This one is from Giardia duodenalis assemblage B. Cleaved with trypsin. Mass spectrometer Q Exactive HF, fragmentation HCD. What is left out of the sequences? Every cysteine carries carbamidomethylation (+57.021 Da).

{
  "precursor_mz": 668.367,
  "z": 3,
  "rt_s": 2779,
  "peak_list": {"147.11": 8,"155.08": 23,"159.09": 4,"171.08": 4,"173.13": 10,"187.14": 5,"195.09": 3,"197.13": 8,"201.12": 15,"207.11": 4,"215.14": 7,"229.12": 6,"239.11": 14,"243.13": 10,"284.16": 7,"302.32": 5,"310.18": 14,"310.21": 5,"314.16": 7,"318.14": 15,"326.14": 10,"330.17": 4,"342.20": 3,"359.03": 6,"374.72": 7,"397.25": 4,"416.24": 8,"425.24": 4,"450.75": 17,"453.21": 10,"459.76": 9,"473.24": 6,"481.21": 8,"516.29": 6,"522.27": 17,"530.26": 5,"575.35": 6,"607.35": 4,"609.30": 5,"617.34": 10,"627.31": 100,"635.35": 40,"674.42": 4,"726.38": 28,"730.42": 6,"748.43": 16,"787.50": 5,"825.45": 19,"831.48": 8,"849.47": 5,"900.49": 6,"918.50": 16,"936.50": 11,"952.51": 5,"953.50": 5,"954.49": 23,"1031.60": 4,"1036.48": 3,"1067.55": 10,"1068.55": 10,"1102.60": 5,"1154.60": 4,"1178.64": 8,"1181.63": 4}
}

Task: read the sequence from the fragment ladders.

Precursor m/z 668.367, charge 3+, neutral mass 2002.079 Da.

Take water plus a proton (19.018) as the start and read the y series from the C-terminus:
y1 147.11: +128.09 = K
y2 310.18: +163.07 = Y
y3 473.24: +163.06 = Y
y4 530.26: +57.02 = G
y5 627.31: +97.05 = P
y6 726.38: +99.07 = V
y7 825.45: +99.07 = V
y8 954.49: +129.04 = E
y10 1154.60: +200.11 = maybe L/I + S, or T + V; order not shown
Interval from the last y ion to the full peptide (MH+): 848.49 = a stretch that the mass alone does not identify

Reading from the N-terminal end, the b series starts at a proton (1.007):
b2 239.11: +238.10 = maybe H + T; order not shown
b3 326.14: +87.03 = S
b5 522.27: +196.13 = maybe P + V; order not shown
b6 635.35: +113.08 = L/I
b7 748.43: +113.08 = L/I
b8 849.47: +101.04 = T
b? 1178.64: +329.17 = a stretch that the mass alone does not identify

Partial sequence: <238.10>S<196.13>LLT<200.11>EVVPGYYK. Leu and Ile weigh the same, so both are written L.

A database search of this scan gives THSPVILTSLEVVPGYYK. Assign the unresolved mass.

TH weighs 238.107, for the gap of 238.10.
PV weighs 196.121, for the gap of 196.13.
SL weighs 200.116, for the gap of 200.11.
Whole peptide: calculated 2002.078 Da, measured 2002.079.

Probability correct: 0.99
Fragment matches: 147.11 y1 | 155.08 internal PG | 173.13 internal SL-CO | 187.14 internal LT-CO | 197.13 internal PV | 201.12 internal SL | 215.14 internal LT | 229.12 internal EV | 239.11 b2 | 243.13 internal LE | 284.16 internal SPV | 310.18 y2 | 310.21 internal PVI | 314.16 y5^2 | 318.14 internal PGY | 326.14 b3 | 330.17 internal SLE | 342.20 internal LEV | 374.72 b7^2 | 397.25 internal SPVI | 416.24 b8-H2O^2 | 425.24 b8^2 | 459.76 b9-H2O^2 | 473.24 y3 | 481.21 internal PGYY | 516.29 b10-H2O^2 | 522.27 b5 | 530.26 y4 | 607.35 a6 | 617.34 b6-H2O | 627.31 y5 | 635.35 b6 | 726.38 y6 | 730.42 b7-H2O | 748.43 b7 | 825.45 y7 | 831.48 b8-H2O | 849.47 b8 | 918.50 b9-H2O | 954.49 y8 | 1031.60 b10-H2O | 1154.60 y10 | 1178.64 b11